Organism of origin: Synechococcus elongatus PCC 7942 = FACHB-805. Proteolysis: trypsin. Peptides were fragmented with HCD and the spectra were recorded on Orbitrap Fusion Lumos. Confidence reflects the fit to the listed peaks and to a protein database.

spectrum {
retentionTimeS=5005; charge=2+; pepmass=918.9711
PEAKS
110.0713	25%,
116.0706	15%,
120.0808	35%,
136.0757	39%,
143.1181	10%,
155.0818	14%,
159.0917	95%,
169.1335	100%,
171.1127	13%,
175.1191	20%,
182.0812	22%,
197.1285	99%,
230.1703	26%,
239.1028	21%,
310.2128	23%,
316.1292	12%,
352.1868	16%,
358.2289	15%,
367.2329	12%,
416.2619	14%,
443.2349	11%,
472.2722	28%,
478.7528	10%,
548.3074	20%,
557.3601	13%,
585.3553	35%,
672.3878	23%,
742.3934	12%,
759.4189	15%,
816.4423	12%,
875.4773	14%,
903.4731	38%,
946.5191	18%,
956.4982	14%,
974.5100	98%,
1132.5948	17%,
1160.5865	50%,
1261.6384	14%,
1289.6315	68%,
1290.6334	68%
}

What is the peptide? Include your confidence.
1. [TMT6plex]-QNISSGSAWEPVLGY - confident, 99%

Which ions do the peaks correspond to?
y1 = 182.0812, y2 = 239.1028, y3 = 352.1868, y5 = 548.3074, b1 = 358.2289, b2 = 472.2722, b3 = 585.3553, b4 = 672.3878, b5 = 759.4189, b6 = 816.4423, b7 = 903.4731, b8 = 974.5100, b9 = 1160.5865, b10 = 1289.6315, b5-NH3 = 742.3934, b8-H2O = 956.4982, a3 = 557.3601, a7 = 875.4773, a8 = 946.5191, a9 = 1132.5948, a10 = 1261.6384, int(LG-CO) = 143.1181, int(PV-CO) = 169.1335, int(LG) = 171.1127, int(PV) = 197.1285, int(PVL) = 310.2128, int(WE) = 316.1292, int(PVLG) = 367.2329, imm(Y) = 136.0757, imm(W) = 159.0917, intact tag = 230.1703, b10 isotope = 1290.6334

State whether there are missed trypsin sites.
None present.